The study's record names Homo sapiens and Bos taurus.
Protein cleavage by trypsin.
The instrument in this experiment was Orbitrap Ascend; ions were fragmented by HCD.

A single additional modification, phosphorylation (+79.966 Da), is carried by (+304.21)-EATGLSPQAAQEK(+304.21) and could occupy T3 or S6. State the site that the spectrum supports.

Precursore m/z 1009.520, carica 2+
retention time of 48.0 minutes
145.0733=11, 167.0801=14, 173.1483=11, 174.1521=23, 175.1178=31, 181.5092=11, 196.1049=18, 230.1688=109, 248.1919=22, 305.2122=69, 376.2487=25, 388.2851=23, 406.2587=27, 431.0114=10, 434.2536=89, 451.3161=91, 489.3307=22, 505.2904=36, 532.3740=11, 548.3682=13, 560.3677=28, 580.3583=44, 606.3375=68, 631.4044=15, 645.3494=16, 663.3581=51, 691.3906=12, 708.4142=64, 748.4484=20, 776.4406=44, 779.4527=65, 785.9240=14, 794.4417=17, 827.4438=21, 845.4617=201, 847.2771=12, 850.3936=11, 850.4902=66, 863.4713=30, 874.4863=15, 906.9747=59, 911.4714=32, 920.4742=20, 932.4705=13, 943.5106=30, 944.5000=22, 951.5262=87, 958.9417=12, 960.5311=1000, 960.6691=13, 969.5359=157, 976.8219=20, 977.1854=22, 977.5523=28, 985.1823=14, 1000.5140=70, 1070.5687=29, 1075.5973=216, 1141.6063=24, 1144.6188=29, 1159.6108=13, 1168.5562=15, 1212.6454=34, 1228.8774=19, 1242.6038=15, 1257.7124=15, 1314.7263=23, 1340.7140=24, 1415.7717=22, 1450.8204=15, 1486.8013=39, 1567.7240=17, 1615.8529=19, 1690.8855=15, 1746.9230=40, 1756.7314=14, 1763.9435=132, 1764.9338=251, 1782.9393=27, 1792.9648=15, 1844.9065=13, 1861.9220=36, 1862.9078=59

The evidence from b_3 at 606.3375, b_4 at 663.3581 and b_5 at 776.4406 fits S6 and not T3. S6 carries the modification: (+304.21)-EATGLS(+79.97)PQAAQEK(+304.21).

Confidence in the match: firm
Interpreted peaks: 451.3161 -> y_1, 580.3583 -> y_2, 708.4142 -> y_3, 779.4527 -> y_4, 850.4902 -> y_5, 1075.5973 -> y_7, 1242.6038 -> y_8, 434.2536 -> b_1, 505.2904 -> b_2, 606.3375 -> b_3, 663.3581 -> b_4, 776.4406 -> b_5, 1168.5562 -> b_8, 1567.7240 -> b_12, 691.3906 -> y_3-NH3, 1144.6188 -> y_8-H3PO4, 1257.7124 -> y_9-H3PO4, 1314.7263 -> y_10-H3PO4, 1415.7717 -> y_11-H3PO4, 1486.8013 -> y_12-H3PO4, 645.3494 -> b_4-H2O, 845.4617 -> b_6-H3PO4, 1070.5687 -> b_8-H3PO4, 1141.6063 -> b_9-H3PO4, 1212.6454 -> b_10-H3PO4, 1340.7140 -> b_11-H3PO4, 406.2587 -> a_1, 748.4484 -> a_5, 960.5311 -> precursor-H3PO4++, 1000.5140 -> precursor-H2O++, 305.2122 -> tag ion